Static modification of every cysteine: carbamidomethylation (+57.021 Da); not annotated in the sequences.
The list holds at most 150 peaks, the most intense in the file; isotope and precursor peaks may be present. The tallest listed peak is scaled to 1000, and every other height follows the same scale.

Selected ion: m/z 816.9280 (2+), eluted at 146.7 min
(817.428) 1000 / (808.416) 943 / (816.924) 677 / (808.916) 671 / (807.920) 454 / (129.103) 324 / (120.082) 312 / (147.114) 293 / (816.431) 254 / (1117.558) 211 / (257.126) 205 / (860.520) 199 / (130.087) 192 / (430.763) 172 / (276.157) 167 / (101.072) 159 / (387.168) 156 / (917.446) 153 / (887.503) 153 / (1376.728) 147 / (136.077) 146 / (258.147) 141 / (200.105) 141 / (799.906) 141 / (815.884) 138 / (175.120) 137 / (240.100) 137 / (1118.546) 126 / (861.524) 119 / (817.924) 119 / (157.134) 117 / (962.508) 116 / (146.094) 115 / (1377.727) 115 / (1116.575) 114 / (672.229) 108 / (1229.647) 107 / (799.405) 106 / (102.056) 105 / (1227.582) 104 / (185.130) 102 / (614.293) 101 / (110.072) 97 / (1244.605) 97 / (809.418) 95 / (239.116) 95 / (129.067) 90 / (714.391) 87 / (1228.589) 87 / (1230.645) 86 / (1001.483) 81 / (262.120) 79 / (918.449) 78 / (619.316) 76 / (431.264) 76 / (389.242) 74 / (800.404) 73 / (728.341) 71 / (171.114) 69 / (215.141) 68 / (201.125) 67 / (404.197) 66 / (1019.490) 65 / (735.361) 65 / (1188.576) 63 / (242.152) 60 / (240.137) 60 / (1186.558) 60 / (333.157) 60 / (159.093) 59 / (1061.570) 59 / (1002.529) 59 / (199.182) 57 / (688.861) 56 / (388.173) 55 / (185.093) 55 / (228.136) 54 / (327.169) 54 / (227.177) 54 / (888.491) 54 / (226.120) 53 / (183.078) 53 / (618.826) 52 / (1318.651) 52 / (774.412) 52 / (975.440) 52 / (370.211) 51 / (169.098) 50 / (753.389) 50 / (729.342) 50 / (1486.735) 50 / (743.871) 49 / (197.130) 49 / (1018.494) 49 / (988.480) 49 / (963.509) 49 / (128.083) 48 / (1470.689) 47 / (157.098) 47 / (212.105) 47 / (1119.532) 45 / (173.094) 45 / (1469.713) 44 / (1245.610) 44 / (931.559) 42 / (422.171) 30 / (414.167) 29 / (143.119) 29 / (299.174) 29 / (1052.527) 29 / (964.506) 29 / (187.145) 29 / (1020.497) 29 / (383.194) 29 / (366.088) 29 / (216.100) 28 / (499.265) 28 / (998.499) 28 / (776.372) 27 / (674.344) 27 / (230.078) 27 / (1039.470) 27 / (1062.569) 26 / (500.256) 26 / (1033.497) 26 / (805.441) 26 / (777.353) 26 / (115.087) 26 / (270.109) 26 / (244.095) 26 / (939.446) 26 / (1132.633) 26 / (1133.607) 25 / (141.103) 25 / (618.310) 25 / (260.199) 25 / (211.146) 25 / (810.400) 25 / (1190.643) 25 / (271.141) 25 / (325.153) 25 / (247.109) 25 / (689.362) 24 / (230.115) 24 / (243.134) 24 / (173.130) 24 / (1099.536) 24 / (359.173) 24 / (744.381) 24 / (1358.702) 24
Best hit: QQFLNDLRNDIEK (secure)
Modifications: none; Molecular formula: C70H113N21O24; Theoretical neutral mass: 1631.8267 Da; Mass error: +9.0 ppm; Share of listed intensity explained: 58%; Bond coverage: 10 of 12; Species: Homo sapiens
Peak identities: a1 at 101.072; imm. E at 102.056; imm. F at 120.082; y1-18 at 129.103; y1-17 at 130.087; y1 at 147.114; int. IE-28 at 215.141; int. LN at 228.136; int. ND at 230.078; b2-18 at 239.116; b2-17 at 240.100; int. IE at 243.134; b2 at 257.126; y2-18 at 258.147; y2 at 276.157; b3-17 at 387.168; b3-17 iso1 at 388.173; y3 at 389.242; b3 at 404.197; b4-18 at 499.265; b4-17 at 500.256; b5-17 at 614.293; y5 at 618.310; y11^2 at 688.861; y11^2 iso1 at 689.362; b6-18 at 728.341; b6-18 iso1 at 729.342; b12-17^2 at 735.361; b12^2 at 743.871; y6 at 774.412; parent-18^2 at 807.920; parent-17^2 at 808.416; parent-17^2 iso1 at 808.916; parent-17^2 iso2 at 809.418; parent^2 at 816.924; parent^2 iso1 at 817.428; parent^2 iso2 at 817.924; y7 at 887.503; b8-17 at 998.499; y8 at 1002.529; y9-17 at 1099.536; y9 at 1116.575; b10-17 at 1227.582; b10-17 iso1 at 1228.589; y10 at 1229.647; y10 iso1 at 1230.645; b10 at 1244.605; b10 iso1 at 1245.610; y11-18 at 1358.702; y11 at 1376.728; y11 iso1 at 1377.727; b12-17 at 1469.713; b12 at 1486.735

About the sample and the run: The sample is from Homo sapiens. Conditions of this sample: material: cell line; strain: IOSE397. Cleavage enzyme: trypsin. The fragments were produced by HCD.